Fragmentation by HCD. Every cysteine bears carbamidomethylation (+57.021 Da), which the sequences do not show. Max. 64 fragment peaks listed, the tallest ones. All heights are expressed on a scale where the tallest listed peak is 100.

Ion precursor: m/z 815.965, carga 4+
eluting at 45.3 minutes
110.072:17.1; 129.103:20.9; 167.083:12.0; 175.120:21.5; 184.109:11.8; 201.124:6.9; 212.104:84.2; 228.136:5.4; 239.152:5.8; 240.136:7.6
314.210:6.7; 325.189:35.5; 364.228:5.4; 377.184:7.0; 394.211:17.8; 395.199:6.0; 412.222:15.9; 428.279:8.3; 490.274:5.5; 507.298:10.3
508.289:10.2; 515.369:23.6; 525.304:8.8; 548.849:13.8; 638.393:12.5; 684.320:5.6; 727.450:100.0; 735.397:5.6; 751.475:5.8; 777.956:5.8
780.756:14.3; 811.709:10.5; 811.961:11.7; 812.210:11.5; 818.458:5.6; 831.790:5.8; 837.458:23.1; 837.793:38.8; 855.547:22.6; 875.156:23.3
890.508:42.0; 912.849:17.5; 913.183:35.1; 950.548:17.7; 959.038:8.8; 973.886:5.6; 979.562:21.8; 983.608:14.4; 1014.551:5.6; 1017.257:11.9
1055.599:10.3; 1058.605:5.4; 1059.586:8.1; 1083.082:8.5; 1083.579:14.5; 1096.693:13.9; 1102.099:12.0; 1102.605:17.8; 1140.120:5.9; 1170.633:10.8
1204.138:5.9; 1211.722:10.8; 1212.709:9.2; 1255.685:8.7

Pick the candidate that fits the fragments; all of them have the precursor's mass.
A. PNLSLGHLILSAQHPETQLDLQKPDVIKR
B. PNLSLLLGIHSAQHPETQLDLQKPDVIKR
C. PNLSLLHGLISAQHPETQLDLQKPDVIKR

Answer: B
Number of matched b and y ions: 22 for A, 30 for B and 24 for C.

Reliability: confident, 99%
Peaks accounted for:
110.072 imm H
175.120 y1
184.109 a2
201.124 internal LS
212.104 b2
228.136 internal NL
314.210 internal LSL
325.189 b3
364.228 y6^2
394.211 b4-H2O
395.199 b4-NH3
412.222 b4
428.279 y7^2
507.298 b5-H2O
515.369 y4
525.304 b5
548.849 y9^2
638.393 b6
684.320 internal PETQLD
727.450 y6
751.475 b7
780.756 y20^3
811.709 precursor-NH3^4
811.961 precursor-NH3^4 13C
812.210 precursor-NH3^4 13C2
818.458 y21^3
837.458 y22^3
837.793 y22^3 13C
855.547 y7
875.156 y23^3
890.508 y15^2
912.849 y24^3
913.183 y24^3 13C
950.548 y25^3
959.038 y16^2
979.562 y26^3
983.608 y8
1014.551 y17-NH3^2
1017.257 y27^3
1083.082 b20^2
1083.579 b20^2 13C
1096.693 y9
1102.099 y19^2
1102.605 y19^2 13C
1170.633 y20^2
1211.722 y10
1255.685 y22^2